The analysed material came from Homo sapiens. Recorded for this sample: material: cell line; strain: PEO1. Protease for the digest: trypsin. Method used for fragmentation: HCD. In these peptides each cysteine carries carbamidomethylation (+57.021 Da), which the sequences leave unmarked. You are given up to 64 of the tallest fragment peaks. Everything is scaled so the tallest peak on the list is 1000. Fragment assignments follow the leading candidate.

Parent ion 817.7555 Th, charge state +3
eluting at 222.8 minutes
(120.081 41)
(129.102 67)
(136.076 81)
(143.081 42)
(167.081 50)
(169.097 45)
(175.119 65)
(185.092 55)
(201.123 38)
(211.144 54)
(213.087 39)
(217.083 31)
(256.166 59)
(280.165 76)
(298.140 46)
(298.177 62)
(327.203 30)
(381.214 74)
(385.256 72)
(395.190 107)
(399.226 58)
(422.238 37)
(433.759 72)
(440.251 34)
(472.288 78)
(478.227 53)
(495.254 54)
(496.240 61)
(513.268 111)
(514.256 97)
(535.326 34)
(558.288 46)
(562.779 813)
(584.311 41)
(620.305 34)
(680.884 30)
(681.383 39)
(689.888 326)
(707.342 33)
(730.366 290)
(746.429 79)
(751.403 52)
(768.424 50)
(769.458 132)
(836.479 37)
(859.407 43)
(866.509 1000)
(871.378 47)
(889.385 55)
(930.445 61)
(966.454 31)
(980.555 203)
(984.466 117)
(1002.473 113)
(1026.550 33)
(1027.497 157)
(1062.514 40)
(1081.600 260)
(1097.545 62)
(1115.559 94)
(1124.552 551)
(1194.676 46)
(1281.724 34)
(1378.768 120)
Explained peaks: [(175.119, "y1"), (217.083, "b2"), (298.140, "PAE internal"), (395.190, "PPAE internal"), (514.256, "y10 2+"), (562.779, "y11 2+"), (730.366, "y7"), (859.407, "y8"), (871.378, "b8-H2O"), (889.385, "b8"), (930.445, "y9"), (984.466, "b9-H2O"), (1002.473, "b9"), (1027.497, "y10"), (1097.545, "b10-H2O"), (1115.559, "b10"), (1124.552, "y11")]
Best candidate: TDLDQQTSILIVPPAEPGACAVR, fairly confident, 90%
Chemical formula: C105H175N29O36S; Matched intensity: 40%; Bond coverage: 10 of 22; Measured neutral mass: 2450.245 Da; Residues whose order the peaks leave open: T1-D2, L3-S8, I11-V12, P17-V22
Likely also present: AALPSLTNPPSLSPIR (2+), giving b2 143.081, b3 256.166, y3 385.256, b5 440.251, y4 472.288, b8 768.424, y7 769.458, y8 866.509, y9 980.555, y10 1081.600, y11 1194.676, y13 1378.768